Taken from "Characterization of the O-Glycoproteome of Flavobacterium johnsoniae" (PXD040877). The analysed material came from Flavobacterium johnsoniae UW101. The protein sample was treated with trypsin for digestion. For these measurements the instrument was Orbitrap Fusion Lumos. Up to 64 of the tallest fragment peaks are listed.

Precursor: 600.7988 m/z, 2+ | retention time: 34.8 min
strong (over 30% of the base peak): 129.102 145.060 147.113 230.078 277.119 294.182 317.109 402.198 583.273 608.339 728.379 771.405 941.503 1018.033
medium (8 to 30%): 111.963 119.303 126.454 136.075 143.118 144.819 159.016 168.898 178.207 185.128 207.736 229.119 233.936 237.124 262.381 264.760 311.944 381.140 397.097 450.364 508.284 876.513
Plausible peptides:
  SGDGIYNLSFK: almost certain
PTMs: none
Chemical formula: C54H81N13O18
Calculated mass: 1199.5823 Da
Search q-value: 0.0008
Protein: Candidate alpha-glucanase Glycoside hydrolase family 87 (Fjoh_3203, A5FEZ6)
Residues: 501-511
Taxon: Flavobacterium johnsoniae
Assigned peaks: y1 147.113; y2 294.182; y5 608.339; y6 771.405; y8 941.503; b2 145.060; b4 317.109; y1-H2O 129.102; internal-GDG 230.078; immonium Y 136.075